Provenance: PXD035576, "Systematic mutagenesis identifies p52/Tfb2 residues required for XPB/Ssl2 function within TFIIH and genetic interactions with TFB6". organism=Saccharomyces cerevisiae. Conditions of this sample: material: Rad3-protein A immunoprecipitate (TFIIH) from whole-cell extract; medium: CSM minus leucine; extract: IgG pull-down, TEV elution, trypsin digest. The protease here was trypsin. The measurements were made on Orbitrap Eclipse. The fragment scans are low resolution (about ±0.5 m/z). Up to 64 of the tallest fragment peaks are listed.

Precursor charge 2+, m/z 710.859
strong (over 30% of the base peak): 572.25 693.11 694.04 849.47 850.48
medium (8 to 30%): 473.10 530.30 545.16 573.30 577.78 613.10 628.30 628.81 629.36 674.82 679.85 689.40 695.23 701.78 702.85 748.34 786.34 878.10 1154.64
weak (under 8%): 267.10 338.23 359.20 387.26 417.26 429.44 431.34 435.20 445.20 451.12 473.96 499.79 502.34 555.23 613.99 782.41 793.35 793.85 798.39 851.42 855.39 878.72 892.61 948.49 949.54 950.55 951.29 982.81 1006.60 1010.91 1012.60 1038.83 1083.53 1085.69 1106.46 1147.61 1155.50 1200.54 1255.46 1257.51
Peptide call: NDGWVPISTIATF [0.99]
Modifications: none; Formula: C66H97N15O20; Monoisotopic mass: 1419.7034 Da; Backbone bonds with an ion: 7 of 12; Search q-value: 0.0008; Cleavage: one end was not made by the enzyme; Order not shown by the fragments: N1-W4, P6-I7, S8-T9
Peak assignments: y2 = 267.10, y3 = 338.23, y4 = 451.12, y8 = 849.47, y9 = 948.49, b4 = 473.10, b5 = 572.25, b7 = 782.41, b10 = 1083.53, b11 = 1154.64, b12 = 1255.46, b5-NH3 = 555.23, a4 = 445.20, prec-H2O^2 = 701.78, b4 iso1 = 473.96, b5 iso1 = 573.30, y8 iso1 = 850.48, y9 iso1 = 949.54, b11 iso1 = 1155.50